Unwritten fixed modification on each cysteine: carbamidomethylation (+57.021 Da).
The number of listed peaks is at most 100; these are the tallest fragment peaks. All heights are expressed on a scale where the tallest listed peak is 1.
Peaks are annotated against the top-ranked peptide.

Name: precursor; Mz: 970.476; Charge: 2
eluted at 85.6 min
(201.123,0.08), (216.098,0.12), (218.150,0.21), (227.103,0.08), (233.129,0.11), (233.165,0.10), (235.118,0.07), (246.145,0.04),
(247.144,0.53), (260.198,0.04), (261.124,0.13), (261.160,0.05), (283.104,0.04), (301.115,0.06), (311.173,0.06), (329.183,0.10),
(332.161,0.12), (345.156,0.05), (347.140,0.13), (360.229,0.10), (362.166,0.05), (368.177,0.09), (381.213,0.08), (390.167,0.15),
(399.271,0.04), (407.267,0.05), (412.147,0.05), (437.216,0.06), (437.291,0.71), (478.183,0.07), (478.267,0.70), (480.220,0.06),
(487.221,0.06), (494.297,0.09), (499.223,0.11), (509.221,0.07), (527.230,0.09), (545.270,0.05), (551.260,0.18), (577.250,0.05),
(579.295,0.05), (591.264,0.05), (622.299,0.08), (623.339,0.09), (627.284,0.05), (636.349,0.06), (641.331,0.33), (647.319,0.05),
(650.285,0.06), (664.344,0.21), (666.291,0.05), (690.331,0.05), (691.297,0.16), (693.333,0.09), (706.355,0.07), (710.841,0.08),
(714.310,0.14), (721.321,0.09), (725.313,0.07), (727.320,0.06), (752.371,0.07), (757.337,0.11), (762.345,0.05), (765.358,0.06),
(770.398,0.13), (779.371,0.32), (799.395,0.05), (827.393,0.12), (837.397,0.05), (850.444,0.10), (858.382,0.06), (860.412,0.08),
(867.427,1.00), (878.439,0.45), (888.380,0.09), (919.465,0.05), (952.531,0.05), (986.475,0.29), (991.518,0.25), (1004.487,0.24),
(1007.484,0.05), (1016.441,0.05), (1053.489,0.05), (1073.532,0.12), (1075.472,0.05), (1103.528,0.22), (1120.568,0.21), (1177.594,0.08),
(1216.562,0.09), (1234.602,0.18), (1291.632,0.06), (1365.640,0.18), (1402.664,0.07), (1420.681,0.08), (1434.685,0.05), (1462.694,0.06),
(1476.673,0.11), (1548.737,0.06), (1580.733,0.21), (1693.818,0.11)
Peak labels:
mz,ion
218.150,y2
381.213,y3
478.267,y4
641.331,y5
867.427,y7
1004.487,y8
1234.602,y10
1365.640,y11
1580.733,y13
1693.818,y14
247.144,b2
360.229,b3
706.355,b6
837.397,b7
1073.532,b9
1462.694,b12
201.123,y2-NH3
752.371,y6-H2O
986.475,y8-H2O
1476.673,y12-NH3
311.173,int. LSQ-H2O
329.183,int. LSQ
332.161,int. PYA
347.140,int. SQM
368.177,int. MVH
390.167,int. PEY
478.183,int. SQMM
487.221,int. PEYP
527.230,int. HPEY
650.285,int. PEYPY
721.321,int. PEYPYA
Assignment: FVLSQMMVHPEYPYAK
Certainty: 99%
Modifications: none | Elemental formula: C91H134N20O23S2 | Calculated monoisotopic mass: 1938.9372 Da | Share of listed intensity explained: 45% | Cleavages seen: 11 of 15 | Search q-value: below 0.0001 | Observed mass: 1938.937 Da

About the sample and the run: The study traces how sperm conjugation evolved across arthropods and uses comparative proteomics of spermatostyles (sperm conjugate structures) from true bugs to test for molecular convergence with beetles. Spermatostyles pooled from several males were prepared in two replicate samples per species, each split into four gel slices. Recorded for this sample: organism: Cuerna striata; material: spermatostyles (pooled from several males); extract: SDS-PAGE gel slice, in-gel tryptic digest; fraction: gel slice 3. The enzyme used for digestion was trypsin. Mass spectrometer: Orbitrap Fusion Lumos.